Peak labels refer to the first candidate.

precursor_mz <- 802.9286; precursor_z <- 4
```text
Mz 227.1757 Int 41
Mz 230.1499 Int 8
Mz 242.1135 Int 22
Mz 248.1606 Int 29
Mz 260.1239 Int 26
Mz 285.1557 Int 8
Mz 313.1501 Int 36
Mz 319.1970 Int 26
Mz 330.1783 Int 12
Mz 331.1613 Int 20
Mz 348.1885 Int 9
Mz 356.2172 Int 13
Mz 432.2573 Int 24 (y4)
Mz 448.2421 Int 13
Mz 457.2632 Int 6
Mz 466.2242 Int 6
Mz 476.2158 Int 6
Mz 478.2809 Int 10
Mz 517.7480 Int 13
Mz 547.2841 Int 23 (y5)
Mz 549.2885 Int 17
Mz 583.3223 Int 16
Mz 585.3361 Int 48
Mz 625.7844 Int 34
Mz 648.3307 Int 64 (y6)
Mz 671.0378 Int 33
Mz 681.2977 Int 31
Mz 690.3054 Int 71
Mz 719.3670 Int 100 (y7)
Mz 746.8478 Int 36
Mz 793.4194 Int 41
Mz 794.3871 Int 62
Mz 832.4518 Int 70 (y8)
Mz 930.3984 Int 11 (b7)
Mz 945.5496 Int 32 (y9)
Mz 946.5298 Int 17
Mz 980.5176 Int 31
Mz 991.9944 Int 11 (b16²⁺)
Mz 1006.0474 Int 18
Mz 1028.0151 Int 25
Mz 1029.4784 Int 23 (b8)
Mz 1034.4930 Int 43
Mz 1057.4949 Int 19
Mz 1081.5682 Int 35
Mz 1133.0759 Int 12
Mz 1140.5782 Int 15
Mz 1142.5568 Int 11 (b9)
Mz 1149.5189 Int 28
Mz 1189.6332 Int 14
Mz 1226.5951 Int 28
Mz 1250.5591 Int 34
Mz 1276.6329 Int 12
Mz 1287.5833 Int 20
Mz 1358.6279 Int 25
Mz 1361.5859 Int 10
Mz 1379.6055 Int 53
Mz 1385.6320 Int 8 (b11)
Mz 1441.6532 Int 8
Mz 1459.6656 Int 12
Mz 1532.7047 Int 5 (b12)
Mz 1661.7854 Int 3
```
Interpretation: SQQERDWVLNEFKHGKAPILIATDVASR (90%)
Formula: C142H226N42O43; Backbone bonds with an ion: 12 of 27; Observed mass: 3207.685 Da; Order not shown by the fragments: S1-W7, N10-E11, K13-K16, A17-I19, V25-R28

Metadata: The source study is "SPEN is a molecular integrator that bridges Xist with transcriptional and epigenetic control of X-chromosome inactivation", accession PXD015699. Sample organism: Mus musculus. Experimental condition: material: nuclear extract; extract: GFP-trap immunoprecipitate. Peptides were generated by digestion with trypsin. Measured on Q Exactive HF-X (HCD).